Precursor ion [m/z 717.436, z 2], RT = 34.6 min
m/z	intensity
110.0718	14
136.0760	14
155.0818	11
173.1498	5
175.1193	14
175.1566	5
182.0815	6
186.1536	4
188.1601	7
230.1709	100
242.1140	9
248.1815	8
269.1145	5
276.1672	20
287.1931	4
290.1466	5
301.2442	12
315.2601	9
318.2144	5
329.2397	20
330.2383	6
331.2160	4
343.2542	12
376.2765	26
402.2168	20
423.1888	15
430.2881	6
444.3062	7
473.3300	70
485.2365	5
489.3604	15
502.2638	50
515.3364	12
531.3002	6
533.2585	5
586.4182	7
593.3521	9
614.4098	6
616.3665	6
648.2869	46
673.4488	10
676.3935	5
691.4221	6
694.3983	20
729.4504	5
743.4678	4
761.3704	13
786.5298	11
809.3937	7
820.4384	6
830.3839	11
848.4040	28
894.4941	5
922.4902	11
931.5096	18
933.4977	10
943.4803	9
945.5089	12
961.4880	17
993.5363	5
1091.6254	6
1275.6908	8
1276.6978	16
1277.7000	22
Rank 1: [TMT6plex]-LTAVESDLK[TMT6plex] (0.99)
Modifications: a TMT 6/10/11-plex tag on the N-terminus and a TMT 6/10/11-plex tag on K9 | Explained intensity: 27% | Bonds covered: 7 of 8 | Measured neutral mass: 1432.857 Da
Annotation: 376.2765 [y1]; 489.3604 [y2]; 691.4221 [y4]; 1091.6254 [y8]; 343.2542 [b1]; 444.3062 [b2]; 515.3364 [b3]; 614.4098 [b4]; 945.5089 [b7]; 402.2168 [y5-NH3 2+]; 315.2601 [a1]; 230.1709 [cleaved tag]
Probable co-eluting peptide: [TMT6plex]-GDMDISLPK[TMT6plex], charge 2, m/z 717.41; its peaks: 473.3300 [y2]; 533.2585 [b3]; 586.4182 [y3]; 648.2869 [b4]; 673.4488 [y4]; 761.3704 [b5]; 786.5298 [y5]; 848.4040 [b6]; 961.4880 [b7]

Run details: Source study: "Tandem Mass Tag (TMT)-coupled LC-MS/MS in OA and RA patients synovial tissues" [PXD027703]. Organism of origin: Homo sapiens. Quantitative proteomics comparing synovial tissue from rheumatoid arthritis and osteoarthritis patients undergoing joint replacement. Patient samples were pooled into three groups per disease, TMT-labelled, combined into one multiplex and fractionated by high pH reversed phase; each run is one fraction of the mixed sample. Conditions of this sample: run type: fraction series; material: synovial tissue; mixed groups: rheumatoid arthritis pools and osteoarthritis pools; extract: high pH reversed-phase peptide fraction. Digestion protease: trypsin. The mass spectrometer used was Q Exactive, with HCD as the fragmentation method.